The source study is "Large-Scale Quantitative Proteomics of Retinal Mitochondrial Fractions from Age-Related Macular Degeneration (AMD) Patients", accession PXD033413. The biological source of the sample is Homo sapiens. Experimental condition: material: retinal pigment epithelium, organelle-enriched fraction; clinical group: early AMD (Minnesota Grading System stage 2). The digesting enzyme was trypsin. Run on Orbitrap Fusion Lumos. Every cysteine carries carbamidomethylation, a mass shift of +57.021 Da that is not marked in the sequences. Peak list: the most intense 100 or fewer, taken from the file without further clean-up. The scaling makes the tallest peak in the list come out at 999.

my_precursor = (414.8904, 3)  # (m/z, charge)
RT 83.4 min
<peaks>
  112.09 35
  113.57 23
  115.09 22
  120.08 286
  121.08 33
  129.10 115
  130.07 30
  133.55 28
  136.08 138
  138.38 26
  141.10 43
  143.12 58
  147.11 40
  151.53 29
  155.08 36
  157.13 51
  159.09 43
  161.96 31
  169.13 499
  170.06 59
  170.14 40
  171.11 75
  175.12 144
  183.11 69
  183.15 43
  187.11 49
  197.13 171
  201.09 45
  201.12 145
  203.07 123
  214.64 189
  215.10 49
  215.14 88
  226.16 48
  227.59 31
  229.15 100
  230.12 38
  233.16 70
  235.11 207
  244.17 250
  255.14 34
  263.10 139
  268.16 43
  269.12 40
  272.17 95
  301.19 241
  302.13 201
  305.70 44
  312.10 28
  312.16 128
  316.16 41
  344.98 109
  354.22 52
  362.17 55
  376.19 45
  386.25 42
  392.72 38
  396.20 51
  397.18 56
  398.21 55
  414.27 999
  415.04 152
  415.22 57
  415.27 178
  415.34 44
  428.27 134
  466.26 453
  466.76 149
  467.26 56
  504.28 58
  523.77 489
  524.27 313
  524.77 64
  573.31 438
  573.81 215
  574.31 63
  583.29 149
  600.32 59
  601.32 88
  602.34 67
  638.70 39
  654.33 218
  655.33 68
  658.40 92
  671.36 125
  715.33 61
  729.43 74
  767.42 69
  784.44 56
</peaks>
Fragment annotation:
  169.13 a2
  523.77 y9++
  466.26 y8++
  573.31 y10++
  524.27 y9++ M+1
  120.08 imm F
  654.33 y6-NH3
  573.81 y10++ M+1
  235.11 int. DF-CO
  214.64 y3++
  197.13 b2
  583.29 y5-NH3
  466.76 y8++ M+1
  175.12 y1
  263.10 int. DF
  428.27 y3
  312.16 b3
  671.36 y6
  272.17 y2
  215.14 y3++ M+1
  767.42 y7-NH3
  655.33 y6-NH3 M+1
  524.77 y9++ M+2
  574.31 y10++ M+2
  600.32 y5
  784.44 y7
  467.26 y8++ M+2
  362.17 int. VDF
  187.11 int. VD-CO
  215.10 int. VD
  376.19 int. DFL
  170.14 a2 M+1
  392.72 y7++
  112.09 imm R-NH3
  255.14 y2-NH3
  121.08 imm F M+1
Rank 1: PVDFLAGDRPR (0.99)
Modifications: none
Matched intensity: 54%
Bond coverage: 9 of 10
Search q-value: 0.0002
Protein: Receptor for retinol uptake STRA6 (STRA6, Q9BX79)
Protein positions: 90-100
Taxon: Homo sapiens
Termini: one end was not made by the enzyme
Residues whose order the peaks leave open: G7-D8